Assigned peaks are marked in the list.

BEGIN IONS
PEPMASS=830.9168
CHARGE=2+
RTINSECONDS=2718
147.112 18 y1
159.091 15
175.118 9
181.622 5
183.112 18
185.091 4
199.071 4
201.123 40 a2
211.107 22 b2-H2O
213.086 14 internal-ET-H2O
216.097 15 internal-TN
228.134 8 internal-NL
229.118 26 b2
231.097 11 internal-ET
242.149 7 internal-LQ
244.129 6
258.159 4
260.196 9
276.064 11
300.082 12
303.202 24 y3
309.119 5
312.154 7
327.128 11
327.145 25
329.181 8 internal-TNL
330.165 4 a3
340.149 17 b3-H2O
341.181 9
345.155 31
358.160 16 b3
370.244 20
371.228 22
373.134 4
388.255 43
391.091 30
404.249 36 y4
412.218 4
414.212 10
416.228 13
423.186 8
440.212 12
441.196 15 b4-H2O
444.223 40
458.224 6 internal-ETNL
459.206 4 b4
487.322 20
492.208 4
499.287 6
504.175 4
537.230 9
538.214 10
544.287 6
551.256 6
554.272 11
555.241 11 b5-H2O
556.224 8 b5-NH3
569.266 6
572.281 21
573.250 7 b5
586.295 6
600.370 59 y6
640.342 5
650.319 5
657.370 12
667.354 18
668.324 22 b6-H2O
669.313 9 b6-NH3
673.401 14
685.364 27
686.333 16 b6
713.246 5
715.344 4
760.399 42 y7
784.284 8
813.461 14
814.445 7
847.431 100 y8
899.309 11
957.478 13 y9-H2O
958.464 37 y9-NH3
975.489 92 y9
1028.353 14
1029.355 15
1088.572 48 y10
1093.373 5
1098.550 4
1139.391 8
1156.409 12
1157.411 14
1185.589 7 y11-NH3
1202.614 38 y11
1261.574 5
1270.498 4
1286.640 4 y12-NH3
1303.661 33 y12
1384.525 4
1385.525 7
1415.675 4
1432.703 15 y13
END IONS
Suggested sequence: EVETNLQSC(cam)PVTGVK [secure, 99%]
Modifications: carbamidomethylation on C9
Chemical formula: C69H117N19O26S
Calculated mass: 1659.8138 Da
Explained intensity: 54%
Bond coverage: 11 of 14
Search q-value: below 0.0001
Measured neutral mass: 1659.819 Da
Stretches of unproven order: E1-V2, P10-V11, G13-V14

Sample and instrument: In terms of species, the sample is from Cricetulus griseus. Recorded for this sample: strain: CHO-K1GS (non-antibody producing); material: cell pellet; medium: CD FortiCHO with 4 mM L-glutamine; treatment: cycloheximide before harvest; dose: 100 µg/ml for 5 min; time: 96 h (exponential phase). Peptides were generated by digestion with trypsin. Acquired on Orbitrap Eclipse with HCD.